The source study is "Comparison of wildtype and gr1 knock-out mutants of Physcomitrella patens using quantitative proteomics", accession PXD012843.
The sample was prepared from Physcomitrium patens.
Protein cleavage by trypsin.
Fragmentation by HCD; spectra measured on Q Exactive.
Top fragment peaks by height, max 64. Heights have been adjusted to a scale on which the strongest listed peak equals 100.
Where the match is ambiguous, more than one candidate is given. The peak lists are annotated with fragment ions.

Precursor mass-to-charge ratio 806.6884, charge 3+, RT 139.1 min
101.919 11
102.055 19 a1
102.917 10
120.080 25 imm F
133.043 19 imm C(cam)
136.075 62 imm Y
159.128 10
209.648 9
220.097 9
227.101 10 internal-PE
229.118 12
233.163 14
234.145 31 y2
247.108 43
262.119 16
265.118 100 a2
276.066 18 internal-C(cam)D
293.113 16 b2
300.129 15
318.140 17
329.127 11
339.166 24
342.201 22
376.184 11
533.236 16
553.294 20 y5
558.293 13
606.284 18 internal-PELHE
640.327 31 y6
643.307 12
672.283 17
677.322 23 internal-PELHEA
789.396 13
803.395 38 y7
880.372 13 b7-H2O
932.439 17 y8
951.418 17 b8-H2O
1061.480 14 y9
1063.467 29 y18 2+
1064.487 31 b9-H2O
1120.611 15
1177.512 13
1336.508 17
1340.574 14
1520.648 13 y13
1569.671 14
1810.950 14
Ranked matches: {"EYPELHEAIC(cam)DEEYSTAFSK": "strong"}
PTMs: carbamidomethylation on C10
Chemical formula: C106H152N24O39S
Bond coverage: 8 of 19
Protein's organism: Physcomitrium patens
Residues whose order the peaks leave open: E1-Y2, P3-E7, A8-D11, T16-F18, S19-K20